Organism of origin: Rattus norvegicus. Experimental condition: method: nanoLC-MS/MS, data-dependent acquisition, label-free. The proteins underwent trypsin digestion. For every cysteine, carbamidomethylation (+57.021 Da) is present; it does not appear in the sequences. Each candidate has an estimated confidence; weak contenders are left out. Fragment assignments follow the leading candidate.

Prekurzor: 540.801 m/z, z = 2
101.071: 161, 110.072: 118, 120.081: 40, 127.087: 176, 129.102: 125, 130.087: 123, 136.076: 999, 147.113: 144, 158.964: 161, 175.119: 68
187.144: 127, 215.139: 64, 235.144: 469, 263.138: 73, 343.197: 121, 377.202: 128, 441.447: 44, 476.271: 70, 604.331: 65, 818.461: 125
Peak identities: 147.113 (y(1) +K) | 377.202 (y(3) +TE) | 476.271 (y(4) +V) | 604.331 (y(5) +Q) | 818.461 (y(7) +TL) | 263.138 (b(2) +YV) | 129.102 (y(1)-H2O) | 130.087 (y(1)-NH3) | 235.144 (a(2)) | 187.144 (internal TL-CO) | 215.139 (internal TL) | 343.197 (internal TLQ) | 101.071 (immonium Q) | 136.076 (immonium Y)
Hits:
  YVTLQVTEK	0.99
PTMs: none; Calculated monoisotopic mass: 1079.5863 Da; Intensity explained: 82%; Backbone bonds with an ion: 5 of 8; Observed mass: 1079.587 Da